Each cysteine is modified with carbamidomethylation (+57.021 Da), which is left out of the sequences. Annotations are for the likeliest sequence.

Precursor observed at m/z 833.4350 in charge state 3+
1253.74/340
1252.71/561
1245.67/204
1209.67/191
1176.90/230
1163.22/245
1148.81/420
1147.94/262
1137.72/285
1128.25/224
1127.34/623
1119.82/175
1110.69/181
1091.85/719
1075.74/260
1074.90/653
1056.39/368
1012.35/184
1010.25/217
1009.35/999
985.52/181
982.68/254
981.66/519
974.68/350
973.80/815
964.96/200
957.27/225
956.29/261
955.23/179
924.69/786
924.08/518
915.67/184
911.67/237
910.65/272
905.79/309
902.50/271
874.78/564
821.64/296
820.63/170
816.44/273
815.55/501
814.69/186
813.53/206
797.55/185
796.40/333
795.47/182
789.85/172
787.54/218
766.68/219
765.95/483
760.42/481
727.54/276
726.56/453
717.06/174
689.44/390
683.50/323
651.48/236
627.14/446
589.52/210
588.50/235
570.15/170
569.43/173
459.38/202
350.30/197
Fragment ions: 459.38 y5+, 588.50 y6+ +E, 689.44 y7+ +T, 760.42 y8+ +A, 902.50 y10+ +AA, 683.50 b7+, 796.40 b8+ +L, 924.69 b9+ +Q, 981.66 b10+ +G, 1110.69 b11+ +E, 1209.67 b12+ +V, 905.79 b19++, 956.29 b20++ +T, 1056.39 b22++ +EA, 1091.85 b23++ +A, 1127.34 b24++ +A, 813.53 y9-H2O+, 797.55 b8+ isotope, 982.68 b10+ isotope
Candidate peptides:
  LAEAQAVLQGEVATSQAAATEAAAAR | 90%
PTMs: none
Theoretical neutral mass: 2497.2772 Da
Mass error: +2.4 ppm
Backbone bonds with an ion: 14 of 25
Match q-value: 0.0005
Source protein: Methyl-accepting transducer domain-containing protein (CHLRE_12g560450v5, A0A2K3D5H8)
Position in protein: 1024-1049
Taxon: Chlamydomonas reinhardtii
Residues whose order the peaks leave open: L1-V7, A13-Q16, A25-R26

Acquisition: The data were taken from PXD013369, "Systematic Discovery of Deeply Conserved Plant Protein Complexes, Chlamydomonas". Taxon: Chlamydomonas reinhardtii. Sample conditions: run type: fraction series; material: whole cells; fraction: 50. Proteins were digested with trypsin. Fragmented by CID. Fragments were measured at unit resolution, so match them within 0.5 m/z.